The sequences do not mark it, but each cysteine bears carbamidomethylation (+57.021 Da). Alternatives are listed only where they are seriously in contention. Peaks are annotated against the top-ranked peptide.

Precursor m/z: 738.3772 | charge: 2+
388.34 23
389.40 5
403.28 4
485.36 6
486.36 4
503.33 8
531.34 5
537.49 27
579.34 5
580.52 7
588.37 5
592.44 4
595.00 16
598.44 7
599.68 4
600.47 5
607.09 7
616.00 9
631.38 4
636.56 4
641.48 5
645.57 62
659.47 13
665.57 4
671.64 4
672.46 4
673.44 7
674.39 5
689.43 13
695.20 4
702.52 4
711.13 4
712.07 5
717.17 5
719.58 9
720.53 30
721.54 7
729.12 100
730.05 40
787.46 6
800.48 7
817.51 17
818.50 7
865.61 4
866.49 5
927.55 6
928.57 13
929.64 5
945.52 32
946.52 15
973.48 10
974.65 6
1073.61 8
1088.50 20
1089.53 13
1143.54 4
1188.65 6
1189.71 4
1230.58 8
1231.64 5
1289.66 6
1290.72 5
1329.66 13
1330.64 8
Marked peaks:
388.34,y4+
503.33,y5+
689.43,y6+
817.51,y7+
945.52,y8+
1073.61,y9+
537.49,y9++
1188.65,y10+
595.00,y10++
1289.66,y11+
645.57,y11++
403.28,b4+
531.34,b5+
659.47,b6+
787.46,b7+
973.48,b8+
1088.50,b9+
1230.58,b11+
616.00,b11++
1329.66,b12+
485.36,y5-H2O+
800.48,y7-NH3+
927.55,y8-H2O+
928.57,y8-NH3+
641.48,b6-H2O+
631.38,a6+
729.12,precursor-H2O++
389.40,y4+ M+1
818.50,y7+ M+1
929.64,y8-NH3+ M+1
946.52,y8+ M+1
974.65,b8+ M+1
1089.53,b9+ M+1
1189.71,y10+ M+1
1231.64,b11+ M+1
1290.72,y11+ M+1
1330.64,b12+ M+1
Possible sequences:
1. SVTDKQQWDAAVK	0.99
Chemical formula: C64H102N18O22 | Precursor mass error: -1.2 ppm | Share of listed intensity explained: 72% | Bond coverage: 10 of 12 | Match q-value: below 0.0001 | Neutral mass: 1474.740 Da | Order taken from the database: S1-V2

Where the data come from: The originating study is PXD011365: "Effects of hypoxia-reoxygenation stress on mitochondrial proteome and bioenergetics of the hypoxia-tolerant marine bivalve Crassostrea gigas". The sample derives from Magallana gigas. Experimental condition: material: gill mitochondria; extract: phosphoprotein-enriched mitochondrial proteins. The sample was digested using trypsin. Fragments were measured at unit resolution, so match them within 0.5 m/z.